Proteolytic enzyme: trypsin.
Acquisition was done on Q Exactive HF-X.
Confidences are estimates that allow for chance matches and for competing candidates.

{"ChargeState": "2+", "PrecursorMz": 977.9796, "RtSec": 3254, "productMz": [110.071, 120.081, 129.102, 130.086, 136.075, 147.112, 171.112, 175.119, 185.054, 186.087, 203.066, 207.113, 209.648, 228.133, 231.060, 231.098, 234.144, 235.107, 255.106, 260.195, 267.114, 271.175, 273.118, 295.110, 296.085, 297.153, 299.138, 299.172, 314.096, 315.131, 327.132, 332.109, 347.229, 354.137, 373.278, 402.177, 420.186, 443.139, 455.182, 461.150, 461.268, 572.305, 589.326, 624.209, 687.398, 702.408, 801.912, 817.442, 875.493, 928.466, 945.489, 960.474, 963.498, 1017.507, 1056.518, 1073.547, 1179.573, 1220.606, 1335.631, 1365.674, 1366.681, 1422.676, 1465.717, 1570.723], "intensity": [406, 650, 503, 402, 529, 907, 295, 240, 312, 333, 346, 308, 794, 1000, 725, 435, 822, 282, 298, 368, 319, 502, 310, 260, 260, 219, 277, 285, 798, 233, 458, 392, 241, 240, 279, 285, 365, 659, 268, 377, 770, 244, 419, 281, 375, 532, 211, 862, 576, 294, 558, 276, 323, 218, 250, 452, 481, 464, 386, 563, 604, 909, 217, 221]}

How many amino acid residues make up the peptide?
It contains 18 residues.

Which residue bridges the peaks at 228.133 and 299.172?
A gap of 71.039 fits alanine (A), residue mass 71.037.

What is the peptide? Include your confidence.
IGGASFSDFQQDLQNLSK
Est. probability: 99%

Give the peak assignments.
b3+ = 228.133; y12+ = 1422.676; y1+ = 147.112; y7+ = 817.442; y2+ = 234.144; y4+ = 461.268; imm(F) = 120.081; y8+ = 945.489; y6+ = 702.408; y1-H2O+ = 129.102; a4+ = 271.175; y10+ = 1220.606; y9+ = 1073.547; y5+ = 589.326; y1-NH3+ = 130.086; y11+ = 1335.631; int(GGA) = 186.087; int(GGAS) = 273.118; b2+ = 171.112; y8-NH3+ = 928.466; b4+ = 299.172; y9-NH3+ = 1056.518; y5-NH3+ = 572.305; y3+ = 347.229

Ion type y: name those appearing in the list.
y1, y2, y3, y4, y5, y6, y7, y8, y9, y10, y11 and y12.

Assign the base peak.
m/z 228.133 is labelled b3+, which refers to the first 3 residues (IGG), charge 1+.